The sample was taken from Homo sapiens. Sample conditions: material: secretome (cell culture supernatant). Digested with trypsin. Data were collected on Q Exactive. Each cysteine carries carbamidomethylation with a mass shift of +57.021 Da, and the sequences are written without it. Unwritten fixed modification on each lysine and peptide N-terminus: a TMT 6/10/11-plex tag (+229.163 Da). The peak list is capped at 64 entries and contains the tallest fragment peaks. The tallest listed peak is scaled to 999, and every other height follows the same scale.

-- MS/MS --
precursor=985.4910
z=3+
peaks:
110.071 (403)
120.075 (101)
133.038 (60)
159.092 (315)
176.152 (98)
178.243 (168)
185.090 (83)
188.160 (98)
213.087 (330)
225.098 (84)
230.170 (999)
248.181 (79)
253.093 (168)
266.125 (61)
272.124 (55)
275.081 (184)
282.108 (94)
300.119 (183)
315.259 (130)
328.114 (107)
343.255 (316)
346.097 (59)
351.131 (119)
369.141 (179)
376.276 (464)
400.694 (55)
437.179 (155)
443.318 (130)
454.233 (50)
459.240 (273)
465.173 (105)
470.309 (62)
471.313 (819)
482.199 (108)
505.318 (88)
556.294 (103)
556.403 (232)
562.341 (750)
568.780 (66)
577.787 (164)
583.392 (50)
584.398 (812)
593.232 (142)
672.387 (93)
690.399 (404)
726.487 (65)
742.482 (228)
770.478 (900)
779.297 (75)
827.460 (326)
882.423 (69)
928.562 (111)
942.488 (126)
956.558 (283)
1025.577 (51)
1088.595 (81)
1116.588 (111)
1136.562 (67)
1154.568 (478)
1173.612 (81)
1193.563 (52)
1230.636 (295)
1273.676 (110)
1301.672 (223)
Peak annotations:
230.17	intact tag
770.48	b4
471.31	b2
584.40	b3
562.34	y3
1154.57	y8
376.28	y1
690.40	y4
110.07	H immonium
213.09	internal PD
827.46	y5
343.26	b1
159.09	W immonium
1230.64	b8
956.56	b5
556.40	a3
742.48	a4
1301.67	b9
275.08	internal CGG
300.12	internal PDS
253.09	internal DH
577.79	y8++
593.23	internal PDDHQ
443.32	a2
315.26	a1
942.49	y6
928.56	a5
1116.59	b6
1273.68	a9
328.11	internal PDD
465.17	internal PDDH
282.11	internal PDS-H2O
672.39	y4-H2O
505.32	y2
225.10	internal DH-CO
185.09	internal PD-CO
1088.60	a6
1173.61	b7
882.42	y15-H2O++
1136.56	y8-H2O
568.78	y8-H2O++
266.13	internal HQ
Putative peptide: LQLWWCGGAPDSSIPDDHQGEK, confident, 99%
Formula: C125[13C]8H198N32[15N]2O40S; Theoretical neutral mass: 2953.4434 Da; Explained intensity: 84%; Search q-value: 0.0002; Protein match: Telomerase Cajal body protein 1 (WRAP53, Q9BUR4); Order taken from the database: P10-I14, P15-D16